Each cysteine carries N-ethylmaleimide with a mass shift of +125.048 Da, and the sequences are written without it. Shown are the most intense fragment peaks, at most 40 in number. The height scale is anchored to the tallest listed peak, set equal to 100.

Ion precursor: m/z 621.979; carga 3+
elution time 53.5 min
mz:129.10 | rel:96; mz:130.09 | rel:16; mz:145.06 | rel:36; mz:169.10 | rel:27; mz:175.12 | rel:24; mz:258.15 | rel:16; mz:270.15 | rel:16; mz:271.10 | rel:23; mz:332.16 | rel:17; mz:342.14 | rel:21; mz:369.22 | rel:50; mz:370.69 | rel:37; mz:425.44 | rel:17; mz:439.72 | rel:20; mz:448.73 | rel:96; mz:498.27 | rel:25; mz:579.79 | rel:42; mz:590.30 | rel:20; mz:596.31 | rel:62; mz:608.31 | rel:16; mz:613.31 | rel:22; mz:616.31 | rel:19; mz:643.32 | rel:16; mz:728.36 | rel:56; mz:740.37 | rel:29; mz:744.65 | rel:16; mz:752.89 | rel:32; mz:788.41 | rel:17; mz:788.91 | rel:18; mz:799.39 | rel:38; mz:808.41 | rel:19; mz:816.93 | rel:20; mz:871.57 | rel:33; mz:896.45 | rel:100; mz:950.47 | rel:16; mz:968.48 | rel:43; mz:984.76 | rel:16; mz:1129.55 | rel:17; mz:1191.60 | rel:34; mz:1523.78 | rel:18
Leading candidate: SGSGAGQKPPTPATEEPPR [high]
Mods: none
Elemental formula: C78H126N24O29
Share of listed intensity explained: 63%
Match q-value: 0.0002
Taxon: Drosophila melanogaster
Fragment annotation:
- b2, 145.06
- PA internal, 169.10
- y1, 175.12
- TPA internal, 270.15
- b4-H2O, 271.10
- b5-H2O, 342.14
- y3, 369.22
- y8-H2O^2+, 439.72
- y8^2+, 448.73
- y4, 498.27
- y11^2+, 596.31
- y6, 728.36
- y14^2+, 752.89
- y15^2+, 788.41
- y15^2+ M+1, 788.91
- y7, 799.39
- y16-NH3^2+, 808.41
- y16^2+, 816.93
- y8, 896.45
- b11-H2O, 950.47
- b11, 968.48
- y11, 1191.60

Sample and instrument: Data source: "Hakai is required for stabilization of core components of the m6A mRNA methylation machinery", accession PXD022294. The sample was sourced from Drosophila melanogaster. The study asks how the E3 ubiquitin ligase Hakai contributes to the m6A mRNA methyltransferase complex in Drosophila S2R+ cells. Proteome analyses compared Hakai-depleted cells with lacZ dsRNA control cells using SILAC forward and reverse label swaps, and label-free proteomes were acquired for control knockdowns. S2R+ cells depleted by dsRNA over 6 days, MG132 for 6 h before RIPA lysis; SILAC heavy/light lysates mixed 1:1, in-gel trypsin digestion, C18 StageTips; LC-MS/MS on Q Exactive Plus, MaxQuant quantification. Digestion was done with trypsin. Precursors were fragmented using HCD; instrument: Q Exactive Plus.